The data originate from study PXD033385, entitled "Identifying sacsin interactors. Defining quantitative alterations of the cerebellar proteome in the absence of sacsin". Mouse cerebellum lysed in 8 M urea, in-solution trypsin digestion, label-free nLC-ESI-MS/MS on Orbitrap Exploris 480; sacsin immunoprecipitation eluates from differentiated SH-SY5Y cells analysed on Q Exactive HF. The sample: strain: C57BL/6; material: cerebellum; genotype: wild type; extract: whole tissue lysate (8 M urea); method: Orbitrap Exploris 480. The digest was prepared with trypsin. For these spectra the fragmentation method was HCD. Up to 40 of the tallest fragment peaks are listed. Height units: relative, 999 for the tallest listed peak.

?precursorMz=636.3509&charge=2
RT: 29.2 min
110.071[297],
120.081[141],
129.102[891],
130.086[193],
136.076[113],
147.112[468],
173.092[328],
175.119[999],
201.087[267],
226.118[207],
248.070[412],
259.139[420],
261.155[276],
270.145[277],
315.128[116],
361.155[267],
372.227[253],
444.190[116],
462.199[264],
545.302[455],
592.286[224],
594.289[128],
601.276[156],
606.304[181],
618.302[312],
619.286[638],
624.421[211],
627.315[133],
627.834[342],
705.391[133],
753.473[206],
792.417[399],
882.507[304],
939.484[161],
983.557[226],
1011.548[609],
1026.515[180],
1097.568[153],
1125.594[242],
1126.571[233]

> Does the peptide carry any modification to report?
No.

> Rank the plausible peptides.
RLQLLEEENK
Posterior probability: 99%
Lower-ranked matches: -

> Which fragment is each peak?
- 129.102: y1-H2O
- 1011.548: b8
- 147.112: y1
- 627.834: precursor-NH3++
- 882.507: b7
- 261.155: y2
- 1125.594: b9
- 983.557: a8
- 624.421: b5
- 130.086: y1-NH3

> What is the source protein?
Mitochondrial fission factor (MFF, Q9GZY8, Homo sapiens), residues 306 to 315; the same sequence is also encoded elsewhere (other genes: 1).